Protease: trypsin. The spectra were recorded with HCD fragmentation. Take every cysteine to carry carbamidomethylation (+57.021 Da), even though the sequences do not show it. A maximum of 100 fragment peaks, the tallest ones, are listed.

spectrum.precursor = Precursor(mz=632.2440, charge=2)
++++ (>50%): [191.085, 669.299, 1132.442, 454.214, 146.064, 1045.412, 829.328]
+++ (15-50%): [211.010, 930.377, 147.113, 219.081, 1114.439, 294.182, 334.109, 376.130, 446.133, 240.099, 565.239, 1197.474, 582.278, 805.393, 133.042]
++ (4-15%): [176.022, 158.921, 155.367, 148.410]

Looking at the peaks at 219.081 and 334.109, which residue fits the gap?
Difference 115.028, in line with aspartate (D) (residue mass 115.027).

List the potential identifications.
MSDTCSQCFK [high]

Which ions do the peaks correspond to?
* 191.085 = a2
* 669.299 = y5
* 1132.442 = y9
* 454.214 = y3
* 1045.412 = y8
* 829.328 = y6
* 930.377 = y7
* 147.113 = y1
* 219.081 = b2
* 1114.439 = y9-H2O
* 294.182 = y2
* 334.109 = b3
* 376.130 = int. CSQ
* 565.239 = y4-NH3
* 582.278 = y4
* 133.042 = imm. C(cam)

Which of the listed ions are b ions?
b2 and b3.

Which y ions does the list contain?
y1, y2, y3, y4, y5, y6, y7, y8 and y9.